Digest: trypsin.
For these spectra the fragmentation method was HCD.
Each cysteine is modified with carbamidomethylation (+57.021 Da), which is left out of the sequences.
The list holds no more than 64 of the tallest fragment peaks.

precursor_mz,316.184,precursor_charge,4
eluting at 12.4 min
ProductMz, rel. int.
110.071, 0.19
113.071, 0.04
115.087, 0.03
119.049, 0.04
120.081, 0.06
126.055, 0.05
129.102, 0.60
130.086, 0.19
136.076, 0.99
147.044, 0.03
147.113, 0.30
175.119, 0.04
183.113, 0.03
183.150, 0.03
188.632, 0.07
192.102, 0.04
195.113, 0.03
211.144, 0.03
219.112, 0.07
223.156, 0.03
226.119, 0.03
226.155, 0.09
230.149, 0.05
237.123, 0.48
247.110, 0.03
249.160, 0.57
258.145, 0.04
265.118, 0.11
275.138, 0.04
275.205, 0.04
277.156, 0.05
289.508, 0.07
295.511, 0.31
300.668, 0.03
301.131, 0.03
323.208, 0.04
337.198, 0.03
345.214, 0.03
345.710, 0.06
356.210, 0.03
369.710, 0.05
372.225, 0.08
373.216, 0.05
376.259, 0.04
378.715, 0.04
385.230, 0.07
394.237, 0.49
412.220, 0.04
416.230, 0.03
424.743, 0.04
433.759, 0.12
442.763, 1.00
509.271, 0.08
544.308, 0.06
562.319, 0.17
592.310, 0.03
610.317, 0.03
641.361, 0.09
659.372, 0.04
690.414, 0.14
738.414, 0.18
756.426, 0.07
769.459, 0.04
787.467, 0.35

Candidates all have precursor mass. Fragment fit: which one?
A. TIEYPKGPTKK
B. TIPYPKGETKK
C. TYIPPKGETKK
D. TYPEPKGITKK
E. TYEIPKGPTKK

It's C: TYIPPKGETKK. How many b and y ions does each candidate match? 4 for A, 9 for B, 12 for C, 5 for D and 5 for E.

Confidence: 99%
Interpreted peaks:
442.763	y8++
136.076	Y immonium
129.102	y1-H2O
249.160	internal YI-CO
394.237	y7++
237.123	a2
787.467	y7
295.511	y8+++
147.113	y1
130.086	y1-NH3
562.319	y5
690.414	y6
433.759	y8-H2O++
265.118	b2
641.361	internal PKGETK
226.155	internal PK
509.271	internal PPKGE
188.632	y3++
385.230	y7-H2O++
345.710	y6++
544.308	y5-H2O
277.156	internal YI
230.149	internal TK
769.459	y7-H2O
275.205	y2
376.259	y3
412.220	internal PKGE
323.208	internal PPK
195.113	internal PP
183.150	internal IP-CO
247.110	b2-H2O
211.144	internal IP
337.198	y6-NH3++
610.317	internal PPKGET